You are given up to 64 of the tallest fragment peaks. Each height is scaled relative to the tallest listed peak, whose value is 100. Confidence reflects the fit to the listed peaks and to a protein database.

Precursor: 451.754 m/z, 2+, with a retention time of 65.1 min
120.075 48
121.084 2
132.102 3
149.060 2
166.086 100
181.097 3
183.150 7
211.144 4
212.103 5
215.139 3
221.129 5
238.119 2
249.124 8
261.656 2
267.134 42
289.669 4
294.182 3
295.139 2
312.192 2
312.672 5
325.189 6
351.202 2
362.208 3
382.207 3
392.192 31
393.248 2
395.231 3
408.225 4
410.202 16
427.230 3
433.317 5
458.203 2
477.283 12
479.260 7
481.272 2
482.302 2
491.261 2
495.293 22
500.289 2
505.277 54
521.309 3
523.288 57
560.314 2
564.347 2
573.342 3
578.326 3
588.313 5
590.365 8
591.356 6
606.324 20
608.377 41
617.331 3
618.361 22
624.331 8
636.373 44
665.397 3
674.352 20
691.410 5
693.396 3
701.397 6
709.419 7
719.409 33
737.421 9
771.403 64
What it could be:
1. LPGGPTLTF - 99%
Modifications: none; Calculated monoisotopic mass: 901.4909 Da; Explained intensity: 70%; Backbone bonds with an ion: 6 of 8; Source protein: Suppressor of SWI4 1 homolog (PPAN, Q9NQ55); Taxon: Homo sapiens; Precursor neutral mass: 901.493 Da; Order taken from the database: L1-P2
Ion assignments:
166.086	y1
267.134	y2
481.272	y4
211.144	b2
325.189	b4
523.288	b6
636.373	b7
737.421	b8
249.124	y2-H2O
362.208	y3-H2O
560.314	y5-H2O
617.331	y6-H2O
674.352	y7-H2O
771.403	y8-H2O
505.277	b6-H2O
618.361	b7-H2O
719.409	b8-H2O
183.150	a2
495.293	a6
608.377	a7
212.103	int PGG
215.139	int TL
294.182	int PTL-H2O
312.192	int PTL
410.202	int PGGPT

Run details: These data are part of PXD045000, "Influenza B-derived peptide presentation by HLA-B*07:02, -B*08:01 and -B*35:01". The sample was obtained from Homo sapiens. Conditions of this sample: strain: C1R.B*07:02; material: B-lymphoblastoid cells; genotype: transfected with HLA-B*07:02; treatment: uninfected; extract: HLA class I peptides immunopurified with W6/32 antibody; fraction: pool 4. Protease treatment was omitted before the peptides were measured. The instrument used was Q Exactive.